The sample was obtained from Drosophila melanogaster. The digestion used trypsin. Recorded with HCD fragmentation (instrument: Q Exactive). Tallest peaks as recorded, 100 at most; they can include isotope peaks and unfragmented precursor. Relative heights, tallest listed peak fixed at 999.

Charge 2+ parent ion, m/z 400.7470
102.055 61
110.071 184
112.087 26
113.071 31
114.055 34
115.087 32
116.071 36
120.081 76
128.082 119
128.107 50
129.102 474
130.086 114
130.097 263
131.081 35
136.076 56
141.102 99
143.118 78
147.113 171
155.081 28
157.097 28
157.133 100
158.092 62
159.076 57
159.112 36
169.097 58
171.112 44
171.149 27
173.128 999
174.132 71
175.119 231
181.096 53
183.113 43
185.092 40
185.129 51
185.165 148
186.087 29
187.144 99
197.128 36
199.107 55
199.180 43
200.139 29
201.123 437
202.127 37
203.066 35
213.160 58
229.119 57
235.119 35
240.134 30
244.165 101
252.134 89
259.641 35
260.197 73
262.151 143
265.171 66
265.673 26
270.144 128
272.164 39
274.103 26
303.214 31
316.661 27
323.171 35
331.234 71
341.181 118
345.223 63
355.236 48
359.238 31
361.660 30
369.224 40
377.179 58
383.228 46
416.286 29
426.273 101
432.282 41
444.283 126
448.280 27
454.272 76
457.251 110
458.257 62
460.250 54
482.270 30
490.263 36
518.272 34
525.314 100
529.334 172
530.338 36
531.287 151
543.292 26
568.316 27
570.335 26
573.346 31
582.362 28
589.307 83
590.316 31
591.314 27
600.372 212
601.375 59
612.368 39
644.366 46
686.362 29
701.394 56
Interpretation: SLAPTAIK
Conf.: very strong, 99%
Mods: none
Precursor mass error: -1.1 ppm
Protein: Coatomer subunit beta (betaCOP, P45437)
Organism: Drosophila melanogaster
Measured neutral mass: 799.479 Da
Residues whose order the peaks leave open: S1-L2
Annotated peaks: 147.113 y1, 260.197 y2, 331.234 y3, 432.282 y4, 529.334 y5, 265.171 y5^2+, 600.372 y6, 201.123 b2, 272.164 b3, 129.102 y1-H2O, 130.086 y1-NH3, 582.362 y6-H2O, 183.113 b2-H2O, 173.128 a2, 244.165 a3, 252.134 APT-H2O internal, 270.144 APT internal, 341.181 APTA internal, 383.228 LAPT internal, 174.132 a2 M+1, 202.127 b2 M+1, 265.673 y5^2+ M+1, 530.338 y5 M+1, 601.375 y6 M+1